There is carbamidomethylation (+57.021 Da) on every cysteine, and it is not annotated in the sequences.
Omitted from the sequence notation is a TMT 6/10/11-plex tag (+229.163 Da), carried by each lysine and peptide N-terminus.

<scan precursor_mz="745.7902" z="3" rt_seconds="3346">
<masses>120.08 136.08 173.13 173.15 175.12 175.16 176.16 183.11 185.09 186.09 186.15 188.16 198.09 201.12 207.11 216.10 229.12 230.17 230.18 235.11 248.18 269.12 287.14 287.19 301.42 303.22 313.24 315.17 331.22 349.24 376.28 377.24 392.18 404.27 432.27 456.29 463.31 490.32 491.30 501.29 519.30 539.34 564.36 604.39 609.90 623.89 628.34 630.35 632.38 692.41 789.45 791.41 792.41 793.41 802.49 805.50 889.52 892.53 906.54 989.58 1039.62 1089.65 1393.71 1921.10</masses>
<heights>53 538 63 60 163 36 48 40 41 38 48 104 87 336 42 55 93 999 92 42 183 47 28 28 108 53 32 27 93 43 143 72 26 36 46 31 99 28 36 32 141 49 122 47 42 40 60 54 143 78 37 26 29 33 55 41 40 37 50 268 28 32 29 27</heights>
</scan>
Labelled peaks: 230.17 -> whole tag, 303.22 -> a1, 331.22 -> b1, 376.28 -> y1, 404.27 -> a2, 432.27 -> b2, 463.31 -> y2, 491.30 -> a3, 501.29 -> b3-H2O, 519.30 -> b3, 564.36 -> y3, 604.39 -> a4, 623.89 -> b8++, 632.38 -> b4, 692.41 -> y4, 802.49 -> b6, 805.50 -> y5, 889.52 -> b7, 892.53 -> y6, 989.58 -> y7
Possible sequences:
1. TTSLLGSKPSLQTSK | 99%
PTMs: only the fixed ones
Monoisotopic mass: 2234.3454 Da
Mass error: +1.5 ppm
Explained intensity: 45%
Cleavages seen: 13 of 14
Measured neutral mass: 2234.349 Da
Order not fixed by the main ion series: L5-G6

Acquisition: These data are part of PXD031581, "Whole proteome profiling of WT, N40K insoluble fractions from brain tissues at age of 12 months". Taxonomy: Mus musculus. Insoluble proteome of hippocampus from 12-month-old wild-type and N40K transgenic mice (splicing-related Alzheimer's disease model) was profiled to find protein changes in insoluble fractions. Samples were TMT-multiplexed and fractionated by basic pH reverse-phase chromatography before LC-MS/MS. Sample details: run type: fraction series; material: hippocampus; time: 12 months of age; extract: RIPA-insoluble fraction (8 M urea, 2% SDS); tmt mix: wild type and N40K transgenic; fraction: 35. The proteins underwent trypsin digestion. Acquired on Q Exactive HF with HCD.